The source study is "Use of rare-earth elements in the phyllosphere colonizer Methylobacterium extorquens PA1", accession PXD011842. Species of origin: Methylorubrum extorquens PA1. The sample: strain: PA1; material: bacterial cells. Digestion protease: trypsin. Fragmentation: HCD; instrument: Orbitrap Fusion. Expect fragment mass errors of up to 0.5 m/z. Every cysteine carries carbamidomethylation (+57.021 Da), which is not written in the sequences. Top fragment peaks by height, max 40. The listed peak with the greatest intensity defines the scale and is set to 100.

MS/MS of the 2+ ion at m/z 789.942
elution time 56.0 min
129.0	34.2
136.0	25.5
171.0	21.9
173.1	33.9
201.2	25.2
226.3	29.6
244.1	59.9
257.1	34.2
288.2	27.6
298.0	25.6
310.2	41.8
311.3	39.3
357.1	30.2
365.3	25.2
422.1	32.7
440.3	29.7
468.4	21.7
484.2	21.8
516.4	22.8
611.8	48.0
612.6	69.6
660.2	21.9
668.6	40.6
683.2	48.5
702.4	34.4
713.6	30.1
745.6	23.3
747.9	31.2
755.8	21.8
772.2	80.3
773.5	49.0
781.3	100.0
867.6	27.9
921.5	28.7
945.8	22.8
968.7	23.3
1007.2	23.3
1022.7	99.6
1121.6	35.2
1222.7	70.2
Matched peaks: y2 (310.2); y8 (921.5); y9 (1022.7); y10 (1121.6); y11 (1222.7); y11^2 (611.8); y12^2 (668.6); b2 (244.1); b3 (357.1); y1-H2O (129.0); b4-H2O (440.3); prec-H2O^2 (781.3); imm. Y (136.0)
Candidate peptides: {"ENITVTDIKGVVYK": "99%"}
Modifications: none
Share of listed intensity explained: 43%
Bond coverage: 6 of 13
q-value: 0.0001
Order not shown by the fragments: E1-N2, D7-V12, Y13-K14